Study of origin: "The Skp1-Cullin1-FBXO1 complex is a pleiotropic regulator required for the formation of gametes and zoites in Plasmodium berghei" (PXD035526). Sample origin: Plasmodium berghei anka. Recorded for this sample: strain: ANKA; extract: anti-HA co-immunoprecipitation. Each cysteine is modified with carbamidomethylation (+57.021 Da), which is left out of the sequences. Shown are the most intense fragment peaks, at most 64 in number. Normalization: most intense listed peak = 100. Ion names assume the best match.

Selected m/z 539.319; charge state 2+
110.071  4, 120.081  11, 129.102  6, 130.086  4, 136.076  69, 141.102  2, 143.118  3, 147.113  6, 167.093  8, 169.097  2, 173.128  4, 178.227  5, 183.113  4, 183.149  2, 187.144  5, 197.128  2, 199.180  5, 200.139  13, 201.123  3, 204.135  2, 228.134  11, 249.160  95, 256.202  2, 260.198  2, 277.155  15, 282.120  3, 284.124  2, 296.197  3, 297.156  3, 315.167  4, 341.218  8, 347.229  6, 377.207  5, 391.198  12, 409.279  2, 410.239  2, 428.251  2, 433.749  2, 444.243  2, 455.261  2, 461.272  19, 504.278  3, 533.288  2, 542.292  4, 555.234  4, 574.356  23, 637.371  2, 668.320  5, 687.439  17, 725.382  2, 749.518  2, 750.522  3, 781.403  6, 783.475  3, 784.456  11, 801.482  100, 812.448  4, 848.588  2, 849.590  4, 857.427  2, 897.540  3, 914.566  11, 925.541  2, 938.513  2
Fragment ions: 129.102: y1-H2O, 130.086: y1-NH3, 136.076: imm(Y), 147.113: y1, 200.139: y2-H2O, 201.123: y2-NH3, 228.134: internal-NI, 249.160: a2, 277.155: b2, 315.167: internal-N[+0.9840]KA, 341.218: internal-NIL, 391.198: b3, 428.251: internal-LN[+0.9840]KA, 444.243: y4-NH3, 461.272: y4, 504.278: b4, 574.356: y5, 687.439: y6, 784.456: y7-NH3, 801.482: y7
Proposed sequence: LYNILN[+0.9840]KAK
Confidence: 98%
Competing matches: n/a
Modified residues: deamidation on N6; Calculated mass: 1076.6230 Da; Intensity explained: 73%; Bonds covered: 5 of 8